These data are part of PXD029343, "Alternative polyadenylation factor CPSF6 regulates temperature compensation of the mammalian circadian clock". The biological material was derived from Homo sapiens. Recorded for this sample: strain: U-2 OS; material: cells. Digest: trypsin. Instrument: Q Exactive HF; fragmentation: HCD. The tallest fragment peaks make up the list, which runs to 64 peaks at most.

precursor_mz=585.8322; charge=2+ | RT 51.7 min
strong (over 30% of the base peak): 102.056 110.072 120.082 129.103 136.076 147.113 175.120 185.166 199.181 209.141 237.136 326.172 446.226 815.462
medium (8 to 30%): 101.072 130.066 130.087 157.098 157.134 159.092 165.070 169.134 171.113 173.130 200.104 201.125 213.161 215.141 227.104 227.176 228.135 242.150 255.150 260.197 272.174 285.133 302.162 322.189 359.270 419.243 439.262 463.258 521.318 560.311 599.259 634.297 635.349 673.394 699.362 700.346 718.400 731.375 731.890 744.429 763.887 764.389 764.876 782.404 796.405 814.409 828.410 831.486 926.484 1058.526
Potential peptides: {"GVAQAALGNLEK": 0.98}
Mods: none; Elemental formula: C50H87N15O17; Error: +8.0 ppm; Intensity explained: 26%; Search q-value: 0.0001; Precursor neutral mass: 1169.650 Da; Residues the ladder does not order: G1-V2, G8-E11
Ions assigned: {"101.072": "imm(Q)", "102.056": "imm(E)", "129.103": "a2", "130.087": "y1-NH3", "147.113": "y1", "157.098": "b2", "228.135": "b3", "242.150": "int ALG", "463.258": "y9-H2O^2", "560.311": "y5", "673.394": "y6", "744.429": "y7", "815.462": "y8", "926.484": "y9-NH3"}